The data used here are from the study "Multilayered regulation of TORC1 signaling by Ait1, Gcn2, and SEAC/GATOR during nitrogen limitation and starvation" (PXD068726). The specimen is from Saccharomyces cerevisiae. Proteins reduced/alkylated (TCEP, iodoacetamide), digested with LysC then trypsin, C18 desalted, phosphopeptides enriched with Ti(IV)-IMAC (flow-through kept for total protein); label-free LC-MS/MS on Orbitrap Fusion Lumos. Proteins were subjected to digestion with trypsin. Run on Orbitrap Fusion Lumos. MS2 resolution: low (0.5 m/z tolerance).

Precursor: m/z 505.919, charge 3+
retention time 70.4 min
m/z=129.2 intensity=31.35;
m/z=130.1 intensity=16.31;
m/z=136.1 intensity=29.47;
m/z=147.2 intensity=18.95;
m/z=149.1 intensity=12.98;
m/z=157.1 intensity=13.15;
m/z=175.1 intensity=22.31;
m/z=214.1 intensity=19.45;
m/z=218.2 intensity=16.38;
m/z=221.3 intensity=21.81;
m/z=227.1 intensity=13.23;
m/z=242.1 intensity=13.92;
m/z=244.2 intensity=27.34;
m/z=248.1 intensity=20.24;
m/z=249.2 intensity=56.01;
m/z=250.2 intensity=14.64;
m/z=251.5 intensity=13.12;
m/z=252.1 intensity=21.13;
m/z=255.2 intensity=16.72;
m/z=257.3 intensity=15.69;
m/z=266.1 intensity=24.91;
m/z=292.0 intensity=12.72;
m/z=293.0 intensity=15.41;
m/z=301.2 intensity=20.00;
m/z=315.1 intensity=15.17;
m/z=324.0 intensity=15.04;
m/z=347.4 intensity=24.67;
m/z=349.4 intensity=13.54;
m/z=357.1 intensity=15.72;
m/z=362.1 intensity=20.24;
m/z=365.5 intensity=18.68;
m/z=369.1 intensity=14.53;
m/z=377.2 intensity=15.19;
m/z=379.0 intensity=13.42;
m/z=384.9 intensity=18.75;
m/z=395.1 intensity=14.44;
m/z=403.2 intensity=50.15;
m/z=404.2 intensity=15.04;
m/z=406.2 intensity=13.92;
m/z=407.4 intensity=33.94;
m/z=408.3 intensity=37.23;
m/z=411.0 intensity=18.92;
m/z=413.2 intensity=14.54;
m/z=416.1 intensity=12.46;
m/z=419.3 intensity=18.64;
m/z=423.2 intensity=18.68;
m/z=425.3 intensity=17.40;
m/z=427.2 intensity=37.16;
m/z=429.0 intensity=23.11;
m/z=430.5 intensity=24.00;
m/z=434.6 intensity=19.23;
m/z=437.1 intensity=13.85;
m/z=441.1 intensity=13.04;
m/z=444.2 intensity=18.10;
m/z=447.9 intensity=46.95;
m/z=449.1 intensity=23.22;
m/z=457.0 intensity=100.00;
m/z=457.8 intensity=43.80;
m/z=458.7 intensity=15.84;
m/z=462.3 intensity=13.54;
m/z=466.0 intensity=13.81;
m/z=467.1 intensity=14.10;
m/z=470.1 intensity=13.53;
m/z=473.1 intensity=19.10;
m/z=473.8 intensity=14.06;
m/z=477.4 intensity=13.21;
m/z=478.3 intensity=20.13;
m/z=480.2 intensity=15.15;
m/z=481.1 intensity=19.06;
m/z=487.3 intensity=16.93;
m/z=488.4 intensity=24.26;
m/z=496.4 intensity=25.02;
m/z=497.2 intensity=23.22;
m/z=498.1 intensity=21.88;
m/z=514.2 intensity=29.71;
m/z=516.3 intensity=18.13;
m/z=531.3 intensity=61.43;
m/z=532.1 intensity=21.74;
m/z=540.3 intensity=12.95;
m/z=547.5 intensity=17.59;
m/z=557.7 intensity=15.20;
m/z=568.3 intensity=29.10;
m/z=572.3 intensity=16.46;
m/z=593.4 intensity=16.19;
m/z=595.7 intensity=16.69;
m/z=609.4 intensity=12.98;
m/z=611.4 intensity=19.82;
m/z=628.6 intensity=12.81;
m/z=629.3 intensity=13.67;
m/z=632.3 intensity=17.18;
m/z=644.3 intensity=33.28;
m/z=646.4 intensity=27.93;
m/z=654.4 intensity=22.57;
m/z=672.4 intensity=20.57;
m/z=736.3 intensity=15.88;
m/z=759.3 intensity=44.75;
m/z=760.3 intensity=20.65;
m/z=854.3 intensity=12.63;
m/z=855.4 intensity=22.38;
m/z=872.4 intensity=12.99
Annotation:
y1: 175.1
y3: 403.2
y4: 531.3
y5: 644.3
y6: 759.3
y7 2+: 444.2
b2: 266.1
b4: 516.3
b5: 629.3
b7: 872.4
y1-H2O: 157.1
y4-NH3: 514.2
b2-H2O: 248.1
Imm-Y: 136.1
y3 13C: 404.2
y4 13C: 532.1
y6 13C: 760.3
Best match: QHYSLQDLQNNR
Est. probability: 99%
PTMs: none
Formula: C63H98N22O22
Theoretical neutral mass: 1514.7226 Da
Cleavages seen: 8 of 11
From protein: Importin subunit beta-2 (KAP104, P38217)
Observed mass: 1514.735 Da